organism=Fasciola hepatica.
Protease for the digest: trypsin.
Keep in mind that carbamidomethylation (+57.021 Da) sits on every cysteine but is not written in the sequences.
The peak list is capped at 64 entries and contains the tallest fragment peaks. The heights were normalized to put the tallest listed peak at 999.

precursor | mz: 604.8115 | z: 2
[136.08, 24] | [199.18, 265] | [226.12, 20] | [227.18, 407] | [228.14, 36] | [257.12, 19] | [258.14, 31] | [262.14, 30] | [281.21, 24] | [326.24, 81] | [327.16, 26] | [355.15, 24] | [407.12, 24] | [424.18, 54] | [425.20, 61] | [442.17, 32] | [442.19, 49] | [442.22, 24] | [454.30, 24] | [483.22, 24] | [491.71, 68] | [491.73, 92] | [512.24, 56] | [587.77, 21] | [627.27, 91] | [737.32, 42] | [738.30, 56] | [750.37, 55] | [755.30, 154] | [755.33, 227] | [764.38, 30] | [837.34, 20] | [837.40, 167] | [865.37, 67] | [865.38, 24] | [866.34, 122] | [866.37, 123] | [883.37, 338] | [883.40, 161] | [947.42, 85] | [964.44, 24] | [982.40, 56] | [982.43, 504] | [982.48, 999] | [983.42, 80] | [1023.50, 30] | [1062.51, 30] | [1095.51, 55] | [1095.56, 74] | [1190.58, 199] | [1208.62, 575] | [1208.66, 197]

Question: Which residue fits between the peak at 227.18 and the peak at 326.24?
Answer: With a residue mass of 99.07, valine (V) matches the gap of 99.06.

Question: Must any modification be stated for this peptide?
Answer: No.

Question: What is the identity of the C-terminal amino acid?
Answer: K (lysine).

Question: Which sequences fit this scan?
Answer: LIVQQDSYDK
Certainty: firm
Alternative assignments: none found

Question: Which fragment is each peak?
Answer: 136.08 -> Imm-Y, 199.18 -> a2, 227.18 -> b2, 262.14 -> y2, 326.24 -> b3, 425.20 -> y3, 442.19 -> y7^2+, 454.30 -> b4, 483.22 -> y8-NH3^2+, 491.73 -> y8^2+, 512.24 -> y4, 627.27 -> y5, 737.32 -> y6-H2O, 738.30 -> y6-NH3, 755.33 -> y6, 865.37 -> y7-H2O, 866.34 -> y7-NH3, 883.37 -> y7, 964.44 -> y8-H2O, 982.43 -> y8, 1062.51 -> b9, 1095.51 -> y9, 1208.62 -> precursor

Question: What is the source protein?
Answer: Phospholipid scramblase (D915_006364, A0A4E0RR26), residues 41 to 50.

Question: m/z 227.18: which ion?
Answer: m/z 227.18 = b2; the first 2 residues (LI), charge 1+.

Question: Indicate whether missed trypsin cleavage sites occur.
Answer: Missed cleavages: none.